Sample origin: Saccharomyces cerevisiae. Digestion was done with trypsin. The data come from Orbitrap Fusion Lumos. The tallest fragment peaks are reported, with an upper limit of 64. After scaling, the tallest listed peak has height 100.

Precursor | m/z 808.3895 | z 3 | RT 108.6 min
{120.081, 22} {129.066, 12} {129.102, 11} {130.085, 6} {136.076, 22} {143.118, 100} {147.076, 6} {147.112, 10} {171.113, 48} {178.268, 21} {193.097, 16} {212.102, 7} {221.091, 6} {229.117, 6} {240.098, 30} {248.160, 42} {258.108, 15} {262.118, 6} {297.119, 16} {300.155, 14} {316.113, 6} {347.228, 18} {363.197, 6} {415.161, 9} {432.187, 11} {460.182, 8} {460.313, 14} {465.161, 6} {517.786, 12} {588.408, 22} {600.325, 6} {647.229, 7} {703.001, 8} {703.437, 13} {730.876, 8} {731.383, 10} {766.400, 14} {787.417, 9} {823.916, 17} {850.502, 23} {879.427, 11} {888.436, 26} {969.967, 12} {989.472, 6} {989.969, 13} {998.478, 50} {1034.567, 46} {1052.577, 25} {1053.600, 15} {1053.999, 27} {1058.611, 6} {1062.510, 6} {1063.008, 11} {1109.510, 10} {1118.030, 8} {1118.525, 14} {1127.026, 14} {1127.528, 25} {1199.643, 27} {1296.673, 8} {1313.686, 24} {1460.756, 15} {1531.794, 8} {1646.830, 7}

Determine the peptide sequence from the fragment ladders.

Since the precursor at m/z 808.3895 has charge 3+, its neutral mass is 2422.147 Da.

The y series is read from the C-terminus and starts from water plus a proton (19.018):
y1 147.112: +128.094 = K
y2 248.160: +101.048 = T
y3 347.228: +99.068 = V
y4 460.313: +113.085 = L/I
y5 588.408: +128.095 = K
y6 703.437: +115.029 = D
y7 850.502: +147.065 = F
y(n) 1052.577: +202.075 = a gap that fits A + M, or C + V, or D + S (order open)
y(n) 1199.643: +147.066 = F
y(n) 1313.686: +114.043 = N
y(n) 1460.756: +147.070 = F
y(n) 1531.794: +71.038 = A
y(n) 1646.830: +115.036 = D
The last y ion falls 776.32 short of MH+, which corresponds to an unassigned stretch

b ladder, starting at 1.007 for a proton, read from the N-terminus:
b2 171.113: +170.106 = a gap that fits A + V, or G + L/I (order open)
b3 300.155: +129.042 = E

Joining the ladders at b 300.155 and y 1646.830: 477.18 = an unassigned stretch

Combined: [gap 170.106]E[gap 477.18]DAFNF[gap 202.075]FDKLVTK. These steps give only the mass of each gap. Each L may be isoleucine.

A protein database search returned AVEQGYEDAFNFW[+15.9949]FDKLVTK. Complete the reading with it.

AV accounts for the 170.106 gap (calc. 170.106).
QGYE accounts for the 477.18 gap (calc. 477.186).
W[+15.9949] accounts for the 202.075 gap (calc. 202.074).
The peptide's calculated mass is 2422.148 Da.

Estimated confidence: strong
Identified fragments: 147.112 is y1, 248.160 is y2, 347.228 is y3, 460.313 is y4, 588.408 is y5, 703.437 is y6, 850.502 is y7, 1052.577 is y8, 1199.643 is y9, 600.325 is y9++, 1313.686 is y10, 1460.756 is y11, 730.876 is y11++, 1531.794 is y12, 766.400 is y12++, 1646.830 is y13, 823.916 is y13++, 888.436 is y14++, 969.967 is y15++, 998.478 is y16++, 1062.510 is y17++, 1127.026 is y18++, 171.113 is b2, 300.155 is b3, 129.102 is y1-H2O, 130.085 is y1-NH3, 1034.567 is y8-H2O, 517.786 is y8-H2O++, 1296.673 is y10-NH3, 879.427 is y14-H2O++, 989.472 is y16-H2O++, 989.969 is y16-NH3++, 1053.999 is y17-NH3++, 1118.030 is y18-H2O++, 143.118 is a2, 193.097 is int(GY-CO), 221.091 is int(GY), 229.117 is int(VE), 240.098 is int(EQ-H2O), 258.108 is int(EQ), 262.118 is int(FN), 316.113 is int(EDA), 465.161 is int(GYED), 120.081 is imm F, 136.076 is imm Y, 731.383 is y11++ isotope, 1063.008 is y17++ isotope, 1118.525 is y18-H2O++ isotope, 1127.528 is y18++ isotope